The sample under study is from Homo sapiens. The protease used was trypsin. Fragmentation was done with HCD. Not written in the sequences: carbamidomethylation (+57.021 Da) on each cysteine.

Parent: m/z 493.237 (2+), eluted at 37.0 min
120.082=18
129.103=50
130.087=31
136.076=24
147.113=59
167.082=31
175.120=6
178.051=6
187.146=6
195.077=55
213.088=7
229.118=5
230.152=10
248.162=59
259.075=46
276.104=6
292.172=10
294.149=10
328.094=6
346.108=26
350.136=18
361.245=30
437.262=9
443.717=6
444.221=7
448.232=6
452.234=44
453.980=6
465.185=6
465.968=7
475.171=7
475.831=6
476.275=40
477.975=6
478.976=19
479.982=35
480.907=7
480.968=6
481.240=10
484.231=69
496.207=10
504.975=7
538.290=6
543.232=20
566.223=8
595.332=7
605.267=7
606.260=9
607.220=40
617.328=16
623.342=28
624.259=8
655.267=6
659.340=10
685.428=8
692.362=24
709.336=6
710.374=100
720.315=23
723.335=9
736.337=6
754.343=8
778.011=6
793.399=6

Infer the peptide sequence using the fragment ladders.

The 2+ precursor ion, m/z 493.237, has neutral mass 984.459 Da.

The y-ion series, read from the C-terminus, with a start of 19.018 (water plus a proton):
y1 147.113: +128.095 = K
y2 248.162: +101.049 = T
y3 361.245: +113.083 = L/I
y4 476.275: +115.030 = D
y5 623.342: +147.067 = F
y6 710.374: +87.032 = S
How far from the last y ion to MH+? 275.09 = a gap that could be M(+15.99) + Q

That gives <275.09>SFDLTK; these steps do not settle the rest. Leu and Ile weigh the same, so both are written L.

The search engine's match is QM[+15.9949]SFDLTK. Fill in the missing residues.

QM[+15.9949] accounts for the 275.09 gap (calc. 275.094).
Whole peptide: calculated 984.459 Da, measured 984.459.

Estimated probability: 0.99
Fragment matches: 120.082 [imm. F], 129.103 [y1-H2O], 130.087 [y1-NH3], 147.113 [y1], 229.118 [internal DL], 230.152 [y2-H2O], 248.162 [y2], 259.075 [b2-NH3], 276.104 [b2], 346.108 [b3-NH3], 350.136 [internal SFD], 361.245 [y3], 476.275 [y4], 484.231 [parent-H2O 2+], 607.220 [b5-H2O], 623.342 [y5], 692.362 [y6-H2O], 710.374 [y6]